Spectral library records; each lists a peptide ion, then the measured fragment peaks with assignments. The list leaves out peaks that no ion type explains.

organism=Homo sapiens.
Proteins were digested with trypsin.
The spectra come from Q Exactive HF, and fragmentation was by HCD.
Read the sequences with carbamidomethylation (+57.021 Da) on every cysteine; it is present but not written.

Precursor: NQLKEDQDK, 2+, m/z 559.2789
84.081(64) Imm-K-NH3
86.097(29) Imm-L/I
87.056(28) a(1)
129.102(100) y(1)-H2O
130.086(25) y(1)-NH3
147.113(59) y(1)
226.082(43) b(2)-NH3
243.109(100) b(2)
262.140(22) y(2)
356.194(29) b(3)
373.172(23) y(3)-NH3
390.199(18) y(3)
493.252(21) y(8)-H2O^2
493.747(32) y(8)-NH3^2
505.225(20) y(4)
550.767(66) precursor-NH3^2
616.257(15) y(5)-H2O
634.268(56) y(5)
728.363(14) b(6)
762.364(66) y(6)
875.447(81) y(7)
P(correct): 0.99

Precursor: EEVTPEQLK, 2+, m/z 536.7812
84.045(11) Imm-E-H2O
84.081(18) Imm-K-NH3
86.097(31) Imm-L/I
102.055(11) a(1)
129.102(26) y(1)-H2O
147.113(32) y(1)
173.129(12) VT-CO internal
201.123(16) VT internal
231.098(21) a(2)
241.081(19) b(2)-H2O
259.093(24) b(2)
260.197(47) y(2)
307.679(19) y(5)^2
340.152(14) b(3)-H2O
355.161(24) PEQ internal
388.256(8) y(3)
441.200(19) b(4)-H2O
468.249(8) PEQL internal
517.295(8) y(4)
614.351(100) y(5)
715.398(36) y(6)
814.463(20) y(7)
P(correct): 0.99

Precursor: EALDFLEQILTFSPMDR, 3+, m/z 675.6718
173.093(12) a(2)
175.119(42) y(1)
201.087(10) b(2)
201.123(11) LD-CO internal
215.139(10) LT internal
221.128(11) TF-CO internal
229.118(10) LD internal
235.107(9) FS internal
243.135(9) LE internal
249.123(9) TF internal
258.109(13) EQ internal
296.159(9) b(3)-H2O
371.193(13) LEQ internal
376.185(9) LDF internal
411.188(21) b(4)-H2O
518.242(39) y(4)
558.254(15) b(5)-H2O
576.262(11) b(5)
605.271(50) y(5)
671.336(10) b(6)-H2O
689.351(13) b(6)
752.339(55) y(6)
818.393(10) b(7)
853.387(100) y(7)
946.454(21) b(8)
948.458(16) y(8)-H2O
966.472(50) y(8)
1059.538(10) b(9)
1061.542(9) y(9)-H2O
1079.564(11) y(9)
P(correct): 0.99

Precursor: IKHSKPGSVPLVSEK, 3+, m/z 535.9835
129.102(100) y(1)-H2O
130.087(7) y(1)-NH3
147.113(14) y(1)
242.186(10) b(2)
258.144(5) y(2)-H2O
336.701(11) y(6)^2
353.193(5) KHS internal
363.186(10) y(3)
455.591(7) y(13)^3
462.257(7) y(4)
467.777(4) b(9)^2
506.792(5) y(10)^2
575.341(4) y(5)
672.394(30) y(6)
673.875(6) y(13)-H2O^2
682.881(25) y(13)^2
1012.569(19) y(10)
P(correct): 0.99